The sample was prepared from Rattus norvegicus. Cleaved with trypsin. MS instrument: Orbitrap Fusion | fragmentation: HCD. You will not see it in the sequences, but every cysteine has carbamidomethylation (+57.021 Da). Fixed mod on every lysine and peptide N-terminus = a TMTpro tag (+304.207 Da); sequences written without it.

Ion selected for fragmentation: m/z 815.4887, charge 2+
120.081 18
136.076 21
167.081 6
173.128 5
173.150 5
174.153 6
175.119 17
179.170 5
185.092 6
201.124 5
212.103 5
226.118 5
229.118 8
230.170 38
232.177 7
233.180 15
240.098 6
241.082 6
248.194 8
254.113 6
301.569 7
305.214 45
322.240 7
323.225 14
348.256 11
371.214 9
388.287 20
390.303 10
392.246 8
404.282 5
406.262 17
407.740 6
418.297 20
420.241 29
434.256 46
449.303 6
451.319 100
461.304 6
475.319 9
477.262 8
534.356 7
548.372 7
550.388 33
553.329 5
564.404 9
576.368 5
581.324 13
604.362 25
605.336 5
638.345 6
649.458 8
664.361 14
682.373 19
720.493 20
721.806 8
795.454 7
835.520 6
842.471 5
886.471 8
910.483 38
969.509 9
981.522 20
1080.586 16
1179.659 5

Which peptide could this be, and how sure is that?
{"EFTIDAVVK": "99%"}

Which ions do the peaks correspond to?
y1 at 451.319, y2 at 550.388, y3 at 649.458, y4 at 720.493, y5 at 835.520, b1 at 434.256, b2 at 581.324, b3 at 682.373, b4 at 795.454, b5 at 910.483, b6 at 981.522, b7 at 1080.586, b8 at 1179.659, b3-H2O at 664.361, a1 at 406.262, a2 at 553.329, internal-ID-CO at 201.124, internal-ID at 229.118, imm. F at 120.081, whole tag at 305.214

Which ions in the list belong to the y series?
y1, y2, y3, y4 and y5.

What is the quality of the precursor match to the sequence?
The theoretical value, m/z 815.4890, yields a relative error of -0.4 ppm.

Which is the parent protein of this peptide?
Apolipoprotein B-100 (Apob, Q7TMA5), residues 2018 to 2026.

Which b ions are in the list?
b1, b2, b3, b4, b5, b6, b7 and b8.